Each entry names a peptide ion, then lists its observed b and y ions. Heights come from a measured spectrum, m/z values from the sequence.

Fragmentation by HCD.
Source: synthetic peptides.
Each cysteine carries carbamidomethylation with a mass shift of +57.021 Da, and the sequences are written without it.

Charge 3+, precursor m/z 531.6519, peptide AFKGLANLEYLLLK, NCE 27
147.113 132 [y(1)], 219.113 89 [b(2)], 260.197 210 [y(2)], 325.218 99 [y(5)++], 347.208 25 [b(3)]
351.700 120 [b(7)++], 373.281 203 [y(3)], 408.242 81 [b(8)++], 446.281 95 [y(7)++], 472.764 67 [b(9)++]
486.365 210 [y(4)], 517.313 125 [b(5)], 554.295 39 [b(10)++], 588.350 205 [b(6)], 649.428 999 [y(5)]
687.921 145 [y(12)++], 702.393 552 [b(7)], 761.456 84 [y(13)++], 778.471 819 [y(6)], 815.477 132 [b(8)]
891.555 194 [y(7)], 1005.598 27 [y(8)]

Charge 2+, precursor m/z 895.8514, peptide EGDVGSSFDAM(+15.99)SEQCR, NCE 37
175.119 362 [y(1)], 187.071 138 [b(2)], 302.098 999 [b(3)], 335.150 357 [y(2)], 458.188 41 [b(5)]
463.208 586 [y(3)], 592.251 248 [y(4)], 679.283 832 [y(5)], 826.318 264 [y(6)], 897.355 355 [y(7)]
1012.382 285 [y(8)], 1159.451 189 [y(9)], 1246.483 144 [y(10)], 1333.515 150 [y(11)], 1390.536 265 [y(12)]

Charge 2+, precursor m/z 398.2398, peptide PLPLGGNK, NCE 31
147.113 60 [y(1)], 211.144 275 [b(2)], 261.156 33 [y(2)], 293.171 287 [y(6)++], 318.177 34 [y(3)]
349.713 14 [y(7)++], 375.199 247 [y(4)], 488.283 139 [y(5)], 585.336 999 [y(6)], 698.420 68 [y(7)]

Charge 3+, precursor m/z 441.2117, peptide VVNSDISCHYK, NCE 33
147.113 158 [y(1)], 199.144 257 [b(2)], 304.136 12 [y(4)++], 310.176 266 [y(2)], 313.187 35 [b(3)]
347.652 64 [y(5)++], 404.195 143 [y(6)++], 447.235 293 [y(3)], 461.708 55 [y(7)++], 505.224 169 [y(8)++]
515.246 26 [b(5)], 562.245 136 [y(9)++], 588.261 20 [b(10)++], 607.266 234 [y(4)], 611.780 37 [y(10)++]
628.330 45 [b(6)], 694.298 999 [y(5)], 807.382 396 [y(6)], 922.409 374 [y(7)], 1009.441 307 [y(8)]
1123.484 79 [y(9)]